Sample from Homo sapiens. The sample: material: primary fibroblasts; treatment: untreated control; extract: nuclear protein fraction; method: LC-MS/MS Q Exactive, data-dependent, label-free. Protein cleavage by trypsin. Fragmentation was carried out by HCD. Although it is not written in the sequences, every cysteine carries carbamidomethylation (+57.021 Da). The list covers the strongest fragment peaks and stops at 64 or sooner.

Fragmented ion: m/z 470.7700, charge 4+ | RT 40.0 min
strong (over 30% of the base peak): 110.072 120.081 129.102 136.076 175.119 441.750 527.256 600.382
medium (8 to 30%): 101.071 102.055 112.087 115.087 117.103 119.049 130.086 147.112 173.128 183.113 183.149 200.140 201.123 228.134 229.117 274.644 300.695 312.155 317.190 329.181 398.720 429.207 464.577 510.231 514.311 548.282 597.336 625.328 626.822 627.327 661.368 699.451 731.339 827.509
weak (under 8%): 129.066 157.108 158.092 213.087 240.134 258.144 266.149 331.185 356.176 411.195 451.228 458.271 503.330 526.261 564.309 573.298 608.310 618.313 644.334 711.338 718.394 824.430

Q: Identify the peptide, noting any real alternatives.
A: KENGPVVETVQVPLSKR
Conf.: 99%
Alternatives: none in contention

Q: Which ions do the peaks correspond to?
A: 175.119 y1, 503.330 y4, 600.382 y5, 300.695 y5 2+, 699.451 y6, 827.509 y7, 514.311 y9 2+, 258.144 b2, 429.207 b4, 526.261 b5, 625.328 b6, 157.108 y1-H2O, 158.092 y1-NH3, 240.134 b2-H2O, 411.195 b4-H2O, 597.336 a6, 329.181 int(TVQ), 101.071 imm Q, 102.055 imm E, 112.087 imm R-NH3